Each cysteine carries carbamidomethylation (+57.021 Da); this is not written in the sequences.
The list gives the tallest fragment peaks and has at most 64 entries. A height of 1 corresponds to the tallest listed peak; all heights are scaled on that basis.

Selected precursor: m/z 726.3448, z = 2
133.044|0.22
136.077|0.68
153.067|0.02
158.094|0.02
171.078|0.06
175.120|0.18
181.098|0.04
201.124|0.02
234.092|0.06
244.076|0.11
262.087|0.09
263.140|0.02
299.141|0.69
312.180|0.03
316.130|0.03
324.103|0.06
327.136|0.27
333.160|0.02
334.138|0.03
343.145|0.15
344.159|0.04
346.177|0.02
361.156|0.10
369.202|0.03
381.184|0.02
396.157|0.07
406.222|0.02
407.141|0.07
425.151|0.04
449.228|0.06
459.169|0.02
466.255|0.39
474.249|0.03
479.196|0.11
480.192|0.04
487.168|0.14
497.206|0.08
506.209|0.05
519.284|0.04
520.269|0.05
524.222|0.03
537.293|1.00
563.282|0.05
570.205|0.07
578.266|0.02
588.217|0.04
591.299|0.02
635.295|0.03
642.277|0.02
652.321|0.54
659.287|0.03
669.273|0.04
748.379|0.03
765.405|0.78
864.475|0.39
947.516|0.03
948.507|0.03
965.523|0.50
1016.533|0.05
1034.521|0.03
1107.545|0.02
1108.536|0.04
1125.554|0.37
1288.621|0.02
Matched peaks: 133.04 is imm C(cam), 136.08 is imm Y, 158.09 is y1-NH3, 175.12 is y1, 201.12 is internal TV, 234.09 is internal CT-CO, 244.08 is internal CT-H2O, 262.09 is internal CT, 299.14 is a2, 312.18 is y2, 324.10 is internal YC, 327.14 is b2, 343.15 is internal CTV-H2O, 361.16 is internal CTV, 369.20 is y3, 407.14 is internal YCT-H2O, 425.15 is internal YCT, 449.23 is y4-NH3, 459.17 is a3, 466.26 is y4, 487.17 is b3, 520.27 is y5-NH3, 524.22 is internal YCTV, 537.29 is y5, 563.28 is y10++, 570.21 is b4-H2O, 588.22 is b4, 635.30 is y6-NH3, 652.32 is y6, 669.27 is b5-H2O, 748.38 is y7-NH3, 765.41 is y7, 864.48 is y8, 947.52 is y9-H2O, 965.52 is y9, 1107.55 is y10-H2O, 1108.54 is y10-NH3, 1125.55 is y10, 1288.62 is y11
Best match: YYCTVIDAPGHR
Estimated probability: 99%
Calculated mass: 1450.6663 Da | Mass error: +6.0 ppm | Intensity explained: 89% | Bonds covered: 11 of 11 | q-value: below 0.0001 | Precursor neutral mass: 1450.675 Da | Residues whose order the peaks leave open: none

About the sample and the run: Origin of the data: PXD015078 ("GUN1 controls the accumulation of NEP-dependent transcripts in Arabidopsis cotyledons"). The biological source of the sample is Arabidopsis thaliana. Experimental condition: strain: Col-0; genotype: wild type; material: seedlings (cotyledons); treatment: lincomycin; time: 6 days after sowing; extract: soluble protein fraction. Peptides were produced with trypsin as the protease. MS used: Q Exactive.